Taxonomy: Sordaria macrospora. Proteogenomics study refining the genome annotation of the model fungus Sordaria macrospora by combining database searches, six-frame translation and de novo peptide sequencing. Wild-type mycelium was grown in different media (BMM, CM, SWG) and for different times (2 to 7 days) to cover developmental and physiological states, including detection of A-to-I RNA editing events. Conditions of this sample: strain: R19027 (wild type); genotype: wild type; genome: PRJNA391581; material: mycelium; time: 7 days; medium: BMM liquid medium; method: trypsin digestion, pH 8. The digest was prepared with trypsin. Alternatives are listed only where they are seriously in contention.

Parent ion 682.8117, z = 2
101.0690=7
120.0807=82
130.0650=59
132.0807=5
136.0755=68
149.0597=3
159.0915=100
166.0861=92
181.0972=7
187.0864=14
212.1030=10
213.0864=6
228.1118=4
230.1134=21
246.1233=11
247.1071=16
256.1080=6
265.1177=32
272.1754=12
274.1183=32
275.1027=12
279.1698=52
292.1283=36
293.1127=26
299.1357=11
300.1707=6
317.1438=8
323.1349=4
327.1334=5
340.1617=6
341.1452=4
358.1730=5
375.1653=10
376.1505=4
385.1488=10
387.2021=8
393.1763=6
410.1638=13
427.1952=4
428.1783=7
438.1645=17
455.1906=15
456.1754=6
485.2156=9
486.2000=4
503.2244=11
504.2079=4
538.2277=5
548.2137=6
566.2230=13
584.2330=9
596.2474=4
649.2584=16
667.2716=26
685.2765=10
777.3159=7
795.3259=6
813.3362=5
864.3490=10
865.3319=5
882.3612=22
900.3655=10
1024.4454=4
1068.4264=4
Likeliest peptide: EYYQTQSWLF (99%)
Mods: none
Elemental formula: C66H85N13O19
Calculated mass: 1363.6085 Da
Mass error: +0.3 ppm
Share of listed intensity explained: 77%
Cleavages seen: 8 of 9
Protein: Glutathione S-transferase (SMACR_04477, A0A8S9A1Q6)
Species: Sordaria macrospora
Cleavage: one end was not made by the enzyme
Annotated peaks: 120.0807 (immonium F), 136.0755 (immonium Y), 159.0915 (immonium W), 166.0861 (y1), 212.1030 (int(QT-18)), 230.1134 (int(QT)), 246.1233 (int(SW-28)), 256.1080 (int(SW-18)), 265.1177 (a2), 272.1754 (int(WL-28)), 274.1183 (int(SW)), 275.1027 (b2-18), 279.1698 (y2), 292.1283 (int(YQ)), 293.1127 (b2), 299.1357 (int(YY-28)), 300.1707 (int(WL)), 317.1438 (int(TQS)), 327.1334 (int(YY)), 340.1617 (int(QTQ-18)), 358.1730 (int(QTQ)), 375.1653 (int(YQT-18)), 387.2021 (int(SWL)), 393.1763 (int(YQT)), 428.1783 (a3), 438.1645 (b3-18), 455.1906 (int(YYQ)), 456.1754 (b3), 503.2244 (int(TQSW)), 566.2230 (b4-18), 584.2330 (b4), 667.2716 (b5-18), 685.2765 (b5), 795.3259 (b6-18), 813.3362 (b6), 882.3612 (b7-18), 900.3655 (b7)